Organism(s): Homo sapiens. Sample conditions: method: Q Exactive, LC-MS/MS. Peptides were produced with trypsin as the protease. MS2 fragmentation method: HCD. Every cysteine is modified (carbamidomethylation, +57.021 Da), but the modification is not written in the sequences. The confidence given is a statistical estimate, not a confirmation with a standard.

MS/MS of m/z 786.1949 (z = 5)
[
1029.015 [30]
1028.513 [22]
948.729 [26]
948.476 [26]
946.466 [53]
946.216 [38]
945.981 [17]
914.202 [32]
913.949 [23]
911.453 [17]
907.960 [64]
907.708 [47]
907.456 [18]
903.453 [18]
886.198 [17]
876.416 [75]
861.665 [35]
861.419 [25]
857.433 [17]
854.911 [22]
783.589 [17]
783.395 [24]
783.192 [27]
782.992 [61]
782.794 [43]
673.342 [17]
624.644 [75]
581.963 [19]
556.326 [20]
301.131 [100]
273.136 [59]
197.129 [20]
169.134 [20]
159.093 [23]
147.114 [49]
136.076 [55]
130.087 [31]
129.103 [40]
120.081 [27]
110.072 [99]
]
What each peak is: 110.072: imm(H) | 129.103: y1-H2O | 130.087: y1-NH3 | 136.076: imm(Y) | 147.114: y1 | 159.093: imm(W) | 273.136: a2 | 301.131: b2 | 624.644: y16+++ | 782.794: prec-NH3^5 | 782.992: prec-NH3^5 13C | 783.192: prec-NH3^5 13C2 | 783.395: prec-NH3^5 13C3 | 1028.513: b17++ | 1029.015: b17++ 13C
Suggested sequence: HYSNWETVLILEELRGDEGTRSQRPEESEPLEK
Chance of being right: 60%
Alternative assignments: nothing close
Measured neutral mass: 3925.938 Da